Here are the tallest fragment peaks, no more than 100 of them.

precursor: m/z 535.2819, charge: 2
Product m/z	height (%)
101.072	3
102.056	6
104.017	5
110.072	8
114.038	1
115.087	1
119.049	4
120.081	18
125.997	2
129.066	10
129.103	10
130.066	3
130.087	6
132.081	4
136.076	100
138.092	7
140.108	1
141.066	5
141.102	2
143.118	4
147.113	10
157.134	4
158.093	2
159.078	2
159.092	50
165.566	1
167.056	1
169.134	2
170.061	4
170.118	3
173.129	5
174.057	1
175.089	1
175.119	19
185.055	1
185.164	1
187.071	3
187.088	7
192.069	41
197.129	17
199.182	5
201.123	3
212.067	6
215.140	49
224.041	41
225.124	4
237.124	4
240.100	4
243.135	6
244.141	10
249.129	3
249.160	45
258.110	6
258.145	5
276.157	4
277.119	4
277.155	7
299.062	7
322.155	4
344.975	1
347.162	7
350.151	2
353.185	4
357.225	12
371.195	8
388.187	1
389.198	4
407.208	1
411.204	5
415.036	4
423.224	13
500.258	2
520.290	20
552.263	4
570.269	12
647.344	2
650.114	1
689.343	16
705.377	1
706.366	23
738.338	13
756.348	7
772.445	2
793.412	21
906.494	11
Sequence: YLEQIFEK - 0.99
Mods: none; Calculated monoisotopic mass: 1068.5492 Da; Precursor error: +0.1 ppm; Cleavages seen: 5 of 7; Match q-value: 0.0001; Residues the ladder does not order: E3-I5
Peak assignments:
136.076	Imm-Y
249.160	a2
793.412	y6
120.081	Imm-F
423.224	y3
906.494	y7
147.113	y1
129.103	y1-H2O
371.195	internal-LEQ
277.155	b2
130.087	y1-NH3
102.056	Imm-E
258.145	y2-H2O
276.157	y2
353.185	internal-LEQ-H2O
101.072	Imm-Q
647.344	b5
388.187	b3-H2O

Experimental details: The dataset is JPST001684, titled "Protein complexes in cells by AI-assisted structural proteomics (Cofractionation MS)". The biological source of the sample is Bacillus subtilis subsp. subtilis str. 168. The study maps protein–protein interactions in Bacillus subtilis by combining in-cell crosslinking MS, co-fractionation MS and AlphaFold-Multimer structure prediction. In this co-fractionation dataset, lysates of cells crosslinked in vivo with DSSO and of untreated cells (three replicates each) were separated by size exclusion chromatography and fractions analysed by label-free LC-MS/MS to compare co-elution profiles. Experimental condition: strain: 168. The digesting enzyme was trypsin. Analysis was carried out on Q Exactive.